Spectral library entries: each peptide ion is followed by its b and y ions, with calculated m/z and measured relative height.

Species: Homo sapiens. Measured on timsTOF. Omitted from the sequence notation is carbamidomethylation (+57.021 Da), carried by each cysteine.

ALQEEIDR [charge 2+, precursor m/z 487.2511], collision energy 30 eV
290.146 455 y2
313.187 854 b3
403.230 668 y3
532.273 324 y4
661.315 999 y5
789.374 579 y6
799.383 186 b7
902.458 482 y7

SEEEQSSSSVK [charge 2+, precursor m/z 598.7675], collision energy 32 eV
217.082 178 b2
333.213 366 y3
346.124 217 b3
420.245 168 y4
475.167 125 b4
507.277 274 y5
594.309 999 y6
603.226 225 b5
690.258 123 b6
722.368 396 y7
777.290 155 b7
851.411 405 y8
980.453 502 y9
1109.496 116 y10

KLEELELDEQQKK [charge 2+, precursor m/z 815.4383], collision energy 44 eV
371.229 380 b3
403.266 266 y3
500.271 119 b4
613.356 999 b5
660.367 700 y5
742.398 456 b6
775.394 255 y6
855.482 179 b7
888.479 261 y7
970.509 320 b8
1017.521 348 y8
1099.552 65 b9
1130.605 489 y9
1388.690 331 y11

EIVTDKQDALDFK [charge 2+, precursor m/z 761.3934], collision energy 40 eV
243.134 551 b2
294.181 514 y2
409.208 430 y3
522.292 999 y4
593.329 840 y5
686.372 401 b6
708.356 205 y6
814.430 458 b7
836.415 355 y7
929.457 700 b8
964.510 598 y8
1079.537 401 y9
1113.579 579 b10
1180.584 467 y10

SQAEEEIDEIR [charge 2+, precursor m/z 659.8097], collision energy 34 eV
288.203 838 y2
416.178 999 b4
417.246 636 y3
532.273 363 y4
645.357 646 y5
674.263 757 b6
774.399 545 y6
903.442 616 y7
1031.416 252 b9
1032.484 656 y8
1103.521 535 y9

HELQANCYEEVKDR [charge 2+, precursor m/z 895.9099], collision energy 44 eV
267.109 934 b2
290.146 50 y2
380.193 881 b3
418.241 591 y3
508.251 999 b4
517.309 439 y4
579.289 717 b5
646.352 255 y5
693.331 168 b6
775.394 221 y6
853.362 221 b7
938.458 233 y7
1016.425 210 b8
1098.488 122 y8
1145.468 95 b9
1212.531 183 y9
1274.511 317 b10
1283.568 153 y10
1373.579 252 b11
1411.627 378 y11
1501.674 195 b12
1524.711 50 y12

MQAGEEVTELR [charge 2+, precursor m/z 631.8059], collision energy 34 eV
260.106 573 b2
288.203 340 y2
331.143 487 b3
388.165 323 b4
417.246 556 y3
517.208 314 b5
518.293 461 y4
617.362 482 y5
646.250 172 b6
745.319 280 b7
746.404 784 y6
875.447 90 y7
932.468 297 y8
1003.505 999 y9
1131.564 146 y10

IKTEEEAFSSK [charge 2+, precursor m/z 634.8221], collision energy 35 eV
234.145 651 y2
242.186 616 b2
321.177 999 y3
343.234 214 b3
468.245 847 y4
539.282 740 y5
668.325 446 y6
730.362 161 b6
797.368 348 y7
801.399 357 b7
926.410 214 y8
948.467 89 b8
1027.458 428 y9
1122.531 80 b10

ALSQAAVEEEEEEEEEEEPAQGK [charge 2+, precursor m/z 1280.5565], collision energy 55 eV
204.134 197 y2
332.193 147 y3
400.219 118 b4
403.230 122 y4
471.256 153 b5
500.283 999 y5
542.293 289 b6
629.325 163 y6
641.362 223 b7
758.368 217 y7
770.404 151 b8
887.411 105 y8
899.447 83 b9
1016.453 91 y9
1028.490 17 b10
1145.496 64 y10
1157.532 87 b11
1274.538 99 y11
1286.575 79 b12
1403.581 39 y12
1415.617 101 b13
1532.623 87 y13

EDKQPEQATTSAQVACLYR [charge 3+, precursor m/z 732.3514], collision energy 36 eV
428.196 920 b7++
451.266 633 y3
501.230 388 b4
514.238 999 b9++
611.297 223 y4
682.334 611 y5
727.326 316 b6
781.403 474 y6
855.384 316 b7
909.461 417 y7
926.421 510 b8
980.498 302 y8
1027.469 359 b9
1067.530 158 y9
1128.517 288 b10
1168.578 323 y10
1215.549 489 b11
1286.586 841 b12
1414.645 165 b13

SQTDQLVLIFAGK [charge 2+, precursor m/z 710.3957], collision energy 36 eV
204.134 235 y2
275.171 311 y3
317.146 275 b3
422.240 999 y4
432.173 166 b4
535.324 93 y5
560.231 708 b5
648.408 465 y6
673.315 214 b6
747.476 283 y7
772.384 150 b7
860.560 89 y8
988.619 328 y9
1103.646 222 y10
1204.694 259 y11

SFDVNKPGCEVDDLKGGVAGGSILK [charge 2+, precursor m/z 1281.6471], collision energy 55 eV
373.281 999 y3
517.334 455 y5
563.246 287 b5
574.356 554 y6
645.393 920 y7
691.341 633 b6
1005.446 712 b9

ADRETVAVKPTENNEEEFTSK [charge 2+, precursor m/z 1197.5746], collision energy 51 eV
335.193 955 y3
482.261 621 y4
573.263 621 b5
611.304 977 y5
672.331 999 b6
743.368 222 b7
842.437 477 b8
970.532 833 b9
1297.675 666 b12